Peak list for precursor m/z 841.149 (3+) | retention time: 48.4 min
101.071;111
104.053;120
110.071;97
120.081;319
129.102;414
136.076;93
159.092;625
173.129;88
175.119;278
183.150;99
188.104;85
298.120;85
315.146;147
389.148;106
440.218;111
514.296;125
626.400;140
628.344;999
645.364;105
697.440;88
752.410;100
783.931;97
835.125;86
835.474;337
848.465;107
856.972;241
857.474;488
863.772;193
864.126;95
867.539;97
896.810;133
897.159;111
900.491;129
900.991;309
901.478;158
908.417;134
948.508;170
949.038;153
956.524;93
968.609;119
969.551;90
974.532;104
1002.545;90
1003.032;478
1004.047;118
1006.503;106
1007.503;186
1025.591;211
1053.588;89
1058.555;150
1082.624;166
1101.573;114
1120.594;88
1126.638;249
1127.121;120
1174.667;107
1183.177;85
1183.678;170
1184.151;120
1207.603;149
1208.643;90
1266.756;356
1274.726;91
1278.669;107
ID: RLPVFREELDAISQGLAPLLQR, 0.90
Molecular formula: C113H189N33O32
Theoretical neutral mass: 2520.4176 Da
Cleavages seen: 10 of 21
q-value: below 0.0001
Protein's organism: Akkermansia muciniphila
Measured neutral mass: 2520.425 Da
Stretches of unproven order: P3-E8, L9-D10, A11-I12, S13-Q14, G15-L16, P18-L19, L20-Q21
Explained peaks:
101.071;111 [immonium Q]
104.053;120 [none]
110.071;97 [none]
120.081;319 [immonium F]
129.102;414 [none]
136.076;93 [none]
159.092;625 [none]
173.129;88 [none]
175.119;278 [y1]
183.150;99 [none]
188.104;85 [none]
298.120;85 [none]
315.146;147 [none]
389.148;106 [none]
440.218;111 [none]
514.296;125 [b8 2+]
626.400;140 [y5]
628.344;999 [b10 2+]
645.364;105 [none]
697.440;88 [y6]
752.410;100 [none]
783.931;97 [none]
835.125;86 [none]
835.474;337 [precursor-NH3 3+]
848.465;107 [none]
856.972;241 [none]
857.474;488 [none]
863.772;193 [none]
864.126;95 [none]
867.539;97 [y8]
896.810;133 [none]
897.159;111 [none]
900.491;129 [none]
900.991;309 [none]
901.478;158 [none]
908.417;134 [none]
948.508;170 [b17 2+]
949.038;153 [none]
956.524;93 [none]
968.609;119 [none]
969.551;90 [none]
974.532;104 [none]
1002.545;90 [none]
1003.032;478 [none]
1004.047;118 [none]
1006.503;106 [none]
1007.503;186 [none]
1025.591;211 [none]
1053.588;89 [b19 2+]
1058.555;150 [none]
1082.624;166 [y10]
1101.573;114 [none]
1120.594;88 [none]
1126.638;249 [y20 2+]
1127.121;120 [none]
1174.667;107 [y21-NH3 2+]
1183.177;85 [y21 2+]
1183.678;170 [y21 2+ 13C]
1184.151;120 [none]
1207.603;149 [none]
1208.643;90 [none]
1266.756;356 [y12]
1274.726;91 [none]
1278.669;107 [none]

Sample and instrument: Taxon: Akkermansia muciniphila ATCC BAA-835. Recorded for this sample: strain: MucT (ATCC BAA-835); material: cells; medium: basal medium; treatment: vehicle control; time: 12 h. The enzyme used for digestion was trypsin. Which instrument and fragmentation? Orbitrap Exploris 480 and HCD.